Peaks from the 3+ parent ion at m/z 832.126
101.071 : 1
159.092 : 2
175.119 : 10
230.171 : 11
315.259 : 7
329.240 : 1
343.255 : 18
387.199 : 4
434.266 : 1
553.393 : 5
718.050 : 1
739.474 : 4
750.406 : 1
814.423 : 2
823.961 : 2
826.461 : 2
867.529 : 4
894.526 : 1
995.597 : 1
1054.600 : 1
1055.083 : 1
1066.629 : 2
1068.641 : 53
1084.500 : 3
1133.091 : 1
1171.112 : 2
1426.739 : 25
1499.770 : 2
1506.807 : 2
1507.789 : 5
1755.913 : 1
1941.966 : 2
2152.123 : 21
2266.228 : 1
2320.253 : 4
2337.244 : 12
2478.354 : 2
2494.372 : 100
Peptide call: (+229.16)-LPLWQQAC(+71.04)ADPNK(+229.16)IPDR - 99%
Modified residues: a TMT 6/10/11-plex tag on the N-terminus, propionamide on C8 and a TMT 6/10/11-plex tag on K13
Monoisotopic mass: 2493.3568 Da
Explained intensity: 90%
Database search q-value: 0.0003
Protein: BAR/IMD domain-containing adapter protein 2 (Baiap2, Q8BKX1)
Position in protein: 223-239
Organism: Mus musculus
Precursor neutral mass: 2493.356 Da
Stretches of unproven order: P2-L3, C8-D10, P11-I14, P15-D16
Peaks accounted for:
101.07 → Imm-Q
159.09 → Imm-W
175.12 → y1
230.17 → whole tag
315.26 → a1
343.26 → b1
387.20 → y3
553.39 → b3
718.05 → y16^3
739.47 → b4
750.41 → y11^2
814.42 → y12^2
826.46 → parent-NH3^3
867.53 → b5
894.53 → internal PNK(+229.16)IPD
995.60 → b6
1054.60 → b14^2
1066.63 → b7
1068.64 → y7
1426.74 → b10
1499.77 → y11
1755.91 → y13
1941.97 → y14
2152.12 → y16
2320.25 → b16
2494.37 → parent

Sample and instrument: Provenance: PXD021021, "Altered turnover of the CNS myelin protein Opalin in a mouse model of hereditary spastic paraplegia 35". Organism: Mus musculus. The peptides come from proteins digested with trypsin. Spectrometer: LTQ Orbitrap Velos. Multiply charged fragments may be listed at their singly charged m/z, since the data were charge-deconvoluted.